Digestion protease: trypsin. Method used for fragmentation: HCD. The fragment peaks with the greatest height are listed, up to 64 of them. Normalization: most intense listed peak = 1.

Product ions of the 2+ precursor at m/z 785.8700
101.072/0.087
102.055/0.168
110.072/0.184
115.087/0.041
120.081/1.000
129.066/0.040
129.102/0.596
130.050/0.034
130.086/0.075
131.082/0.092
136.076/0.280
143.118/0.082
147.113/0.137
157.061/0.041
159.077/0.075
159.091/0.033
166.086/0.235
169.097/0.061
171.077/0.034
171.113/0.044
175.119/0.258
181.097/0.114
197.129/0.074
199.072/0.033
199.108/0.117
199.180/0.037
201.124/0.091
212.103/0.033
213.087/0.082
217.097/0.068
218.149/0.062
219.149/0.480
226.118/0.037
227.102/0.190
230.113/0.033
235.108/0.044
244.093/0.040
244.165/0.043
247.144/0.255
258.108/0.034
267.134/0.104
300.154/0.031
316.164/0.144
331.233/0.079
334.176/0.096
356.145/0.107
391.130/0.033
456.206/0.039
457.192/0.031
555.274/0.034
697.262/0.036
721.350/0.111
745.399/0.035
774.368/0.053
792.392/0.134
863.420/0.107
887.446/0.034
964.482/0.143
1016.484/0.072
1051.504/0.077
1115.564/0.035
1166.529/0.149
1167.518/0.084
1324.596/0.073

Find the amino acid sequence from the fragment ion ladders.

The precursor ion at m/z 785.8700 carries charge 2+, so its neutral mass is 1569.725 Da.

Stepping through the y ions from the C-terminus, beginning from water plus a proton (19.018):
y1 147.113: +128.095 = K
y2 218.149: +71.036 = A
y3 331.233: +113.084 = L/I
y ion 721.350: +390.117 = a stretch of undetermined residues
y ion 792.392: +71.042 = A
y ion 863.420: +71.028 = A
y ion 964.482: +101.062 = T
y ion 1051.504: +87.022 = S
y ion 1166.529: +115.025 = a gap consistent with D
y ion 1324.596: +158.067 = a mass that would fit A + S, or G + T
Taking the last y ion from MH+ leaves 246.14 = a mass that would fit F + V

For the b series, read from the N-terminus and start from a proton (1.007):
b2 247.144: +246.137 = a mass that would fit F + V
b3 334.176: +87.032 = S

Joining the ladders at b 334.176 and y 1166.529: 71.04 = A

These singly charged ions give only part of the sequence: [246.137]SA[115.025]STAA[390.117]LAK. Leu and Ile weigh the same, so both are written L.

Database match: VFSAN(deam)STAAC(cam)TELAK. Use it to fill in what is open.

246.137 Da is VF, whose residues add up to 246.137.
115.025 Da is N(deam), whose residues add up to 115.027.
390.117 Da is C(cam)TE, whose residues add up to 390.121.
Calculated mass 1569.734 Da; observed 1569.725 Da.

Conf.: good, 90%
Peaks accounted for: y1 +K at 147.113, y2 +A at 218.149, y3 +L at 331.233, y6 +C(cam)TE at 721.350, y7 +A at 792.392, y8 +A at 863.420, y9 +T at 964.482, y10 +S at 1051.504, y11 +N(deam) at 1166.529, y13 +SA at 1324.596, b2 +VF at 247.144, b3 +S at 334.176, y1-H2O at 129.102, y1-NH3 at 130.086, y2-NH3 at 201.124, y7-H2O at 774.368, b3-H2O at 316.164, a2 at 219.149, internal-SA-CO at 131.082, internal-SA at 159.077, internal-FS-H2O at 217.097, internal-FS at 235.108, internal-C(cam)TE at 391.130, immonium E at 102.055, immonium F at 120.081